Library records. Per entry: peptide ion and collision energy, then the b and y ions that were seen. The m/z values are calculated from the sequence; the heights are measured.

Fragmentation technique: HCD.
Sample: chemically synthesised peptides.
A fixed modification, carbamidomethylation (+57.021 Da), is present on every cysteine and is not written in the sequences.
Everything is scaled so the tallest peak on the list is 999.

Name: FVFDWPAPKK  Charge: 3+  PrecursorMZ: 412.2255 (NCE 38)
147.113 132 y_1+
247.144 180 b_2+
270.679 26 y_5++
275.208 208 y_2+
363.719 7 y_6++
372.261 999 y_3+
443.298 217 y_4+
509.239 24 b_4+
540.350 413 y_5+
726.430 121 y_6+
841.457 64 y_7+
988.525 9 y_8+

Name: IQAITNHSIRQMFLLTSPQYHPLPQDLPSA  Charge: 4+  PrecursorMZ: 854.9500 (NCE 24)
177.087 31 y_2+
242.150 32 b_2+
274.140 999 y_3+
313.187 25 b_3+
387.224 24 y_4+
426.271 9 b_4+
567.823 9 b_10++
623.345 9 b_16+++
631.852 8 b_11++
641.362 7 b_6+
697.372 26 b_12++
727.362 23 y_7+
770.906 57 b_13++
827.448 137 b_14++
840.446 11 y_8+
851.449 19 y_22+++
883.990 107 b_15++
897.479 95 b_23+++
934.514 69 b_16++
972.516 28 b_25+++
978.030 50 b_17++
978.537 72 b_9+
1010.859 416 b_26+++
1012.528 64 y_18++
1048.553 353 b_27+++
1172.118 15 b_20++
1240.647 45 b_21++
1345.715 56 b_23++
1515.785 8 b_26++

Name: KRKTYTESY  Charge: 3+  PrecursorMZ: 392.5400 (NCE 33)
182.081 999 y_1+
269.113 205 y_2+
285.203 46 b_2+
339.208 59 b_5++
389.732 180 b_6++
454.253 166 b_7++
497.769 162 b_8++
677.409 146 b_5+
778.457 56 b_6+

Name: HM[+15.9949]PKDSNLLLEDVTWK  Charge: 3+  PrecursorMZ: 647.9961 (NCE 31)
147.113 182 y_1+
285.102 230 b_2+
333.192 126 y_2+
434.240 141 y_3+
470.221 178 b_8++
510.249 34 b_4+
526.763 121 b_9++
533.308 120 y_4+
648.335 999 y_5+
705.340 41 b_12++
777.378 287 y_6+
826.351 37 b_7+
829.443 81 y_14++
890.462 639 y_7+
939.435 65 b_8+
1003.546 295 y_8+
1052.519 39 b_9+

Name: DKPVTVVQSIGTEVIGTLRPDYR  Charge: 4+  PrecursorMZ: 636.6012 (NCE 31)
175.119 80 y_1+
244.129 77 b_2+
338.182 709 y_2+
370.221 40 b_7++
440.250 30 b_4+
477.766 28 b_9++
489.262 62 y_8++
541.298 59 b_5+
545.804 90 y_9++
595.338 135 y_10++
640.366 268 b_6+
659.859 114 y_11++
710.383 181 y_12++
738.894 999 y_13++
795.436 149 y_14++
838.952 335 y_15++
867.493 49 b_8+
902.981 131 y_16++
954.525 91 b_9+
977.516 29 y_8+

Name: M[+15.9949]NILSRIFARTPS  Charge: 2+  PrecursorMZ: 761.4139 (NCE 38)
203.103 999 y_2+
262.086 362 b_2+
304.150 162 y_3+
375.170 273 b_3+
460.251 104 y_4+
474.275 131 y_8++
517.791 72 y_9++
531.289 141 y_5+
574.333 50 y_10++
609.842 138 b_10++
630.875 78 y_11++
678.357 346 y_6+
687.896 486 y_12++
791.441 322 y_7+
991.539 51 b_8+

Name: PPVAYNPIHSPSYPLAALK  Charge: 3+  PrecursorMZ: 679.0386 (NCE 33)
147.113 596 y_1+
195.113 68 b_2+
260.197 262 y_2+
294.181 147 b_3+
331.234 152 y_3+
365.218 189 b_4+
402.271 166 y_4+
480.282 135 y_9++
495.264 499 b_9++
523.798 58 y_10++
528.282 217 b_5+
538.780 441 b_10++
592.327 255 y_11++
612.408 465 y_6+
630.822 126 b_12++
642.325 999 b_6+
697.396 149 y_13++
712.354 335 b_13++
739.377 93 b_7+
775.471 115 y_7+
817.422 200 b_15++
852.461 623 b_8+
852.941 143 b_16++
871.467 226 y_16++
888.459 93 b_17++
921.001 85 y_17++
959.556 760 y_9+
969.528 180 y_18++
989.520 106 b_9+
1046.588 427 y_10+
1076.552 110 b_10+
1183.647 296 y_11+

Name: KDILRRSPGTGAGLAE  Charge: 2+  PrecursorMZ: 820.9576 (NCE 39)
148.060 289 y_1+
219.098 464 y_2+
244.129 147 b_2+
332.182 22 y_3+
357.213 104 b_3+
389.203 17 y_4+
460.240 14 y_5+
470.297 44 b_4+
512.307 36 b_9++
517.262 16 y_6+
562.830 28 b_10++
586.313 28 y_12++
591.341 55 b_11++
626.398 115 b_5+
626.860 30 b_12++
642.855 46 y_13++
655.370 212 b_13++
699.397 999 y_14++
711.912 89 b_14++
747.431 82 b_15++
772.384 123 y_9+
782.500 44 b_6+
859.416 21 y_10+
1015.517 86 y_11+

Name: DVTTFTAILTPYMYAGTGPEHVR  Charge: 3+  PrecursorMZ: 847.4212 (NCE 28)
175.119 281 y_1+
215.103 670 b_2+
316.150 216 b_3+
637.342 125 y_5+
694.363 160 y_6+
736.351 72 b_7+
739.348 999 y_13++
789.872 721 y_14++
795.411 100 y_7+
846.414 444 y_15++
849.435 111 b_8+
852.432 290 y_8+
902.956 269 y_16++
923.469 292 y_9+
938.475 368 y_17++
988.999 481 y_18++
1062.533 256 y_19++
1086.533 228 y_10+
1113.057 634 y_20++
1163.580 222 y_21++
1217.573 128 y_11+
1477.689 201 y_13+

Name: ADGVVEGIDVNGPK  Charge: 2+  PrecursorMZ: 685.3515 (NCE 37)
147.113 193 y_1+
187.071 413 b_2+
244.093 999 b_3+
244.166 277 y_2+
301.187 470 y_3+
343.161 333 b_4+
415.230 486 y_4+
514.298 372 y_5+
629.325 369 y_6+
742.409 109 y_7+
799.431 715 y_8+
928.473 578 y_9+
1027.542 562 y_10+
1069.516 68 b_11+

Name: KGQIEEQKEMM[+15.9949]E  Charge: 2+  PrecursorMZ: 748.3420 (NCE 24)
148.060 84 y_1+
186.124 58 b_2+
295.096 63 y_2+
314.182 128 b_3+
426.136 215 y_3+
427.266 205 b_4+
535.777 42 b_9++
555.179 136 y_4+
556.309 165 b_5+
674.815 999 b_11++
683.274 222 y_5+
684.294 116 y_11++
685.352 216 b_6+
811.332 123 y_6+
813.410 240 b_7+
940.375 100 y_7+
941.505 238 b_8+
1069.418 220 y_8+
1182.502 123 y_9+
1367.582 143 y_11+

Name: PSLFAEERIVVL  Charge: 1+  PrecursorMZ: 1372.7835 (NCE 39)
185.092 522 b_2+
298.176 999 b_3+
445.245 388 b_4+
516.282 302 b_5+
599.424 407 y_5+
645.324 317 b_6+
728.466 503 y_6+
774.367 160 b_7+
930.468 657 b_8+
1142.620 144 b_10+
1241.689 227 b_11+

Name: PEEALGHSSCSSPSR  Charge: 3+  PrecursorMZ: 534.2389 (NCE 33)
175.119 246 y_1+
227.103 806 b_2+
262.151 122 y_2+
347.153 47 y_6++
356.145 239 b_3+
359.204 160 y_3+
367.677 383 b_7++
411.193 201 b_8++
427.182 145 b_4+
446.236 160 y_4+
454.709 78 b_9++
502.714 291 y_9++
531.225 394 y_10++
533.268 279 y_5+
540.266 495 b_5+
587.767 341 y_11++
597.288 126 b_6+
623.286 488 y_12++
687.807 999 y_13++
693.298 401 y_6+
752.328 979 y_14++
780.331 584 y_7+
867.362 879 y_8+
1004.421 109 y_9+
1061.443 214 y_10+